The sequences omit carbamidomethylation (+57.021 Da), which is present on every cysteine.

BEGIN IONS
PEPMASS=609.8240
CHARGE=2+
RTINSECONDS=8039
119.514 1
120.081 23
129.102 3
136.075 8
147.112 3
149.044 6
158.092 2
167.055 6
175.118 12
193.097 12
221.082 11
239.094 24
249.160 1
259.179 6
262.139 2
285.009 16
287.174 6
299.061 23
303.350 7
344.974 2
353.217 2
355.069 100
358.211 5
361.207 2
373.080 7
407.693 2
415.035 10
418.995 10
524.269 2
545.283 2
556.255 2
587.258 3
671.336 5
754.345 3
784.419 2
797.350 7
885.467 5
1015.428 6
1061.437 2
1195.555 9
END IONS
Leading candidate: GYLTIFYVDK (almost certain)
Chemical formula: C60H87N11O16
Theoretical neutral mass: 1217.6332 Da
Error: +0.2 ppm
Intensity explained: 19%
Backbone bonds with an ion: 7 of 9
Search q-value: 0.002
Stretches of unproven order: G1-L3
Fragment annotation: {"F immonium": 120.081, "y1-H2O": 129.102, "Y immonium": 136.075, "y1": 147.112, "a2": 193.097, "y2": 262.139, "y3": 361.207, "y4": 524.269, "y5": 671.336, "y6": 784.419, "y7": 885.467}

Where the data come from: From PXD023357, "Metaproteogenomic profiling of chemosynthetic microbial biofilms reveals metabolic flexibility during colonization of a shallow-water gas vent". Proteolysis was carried out with trypsin.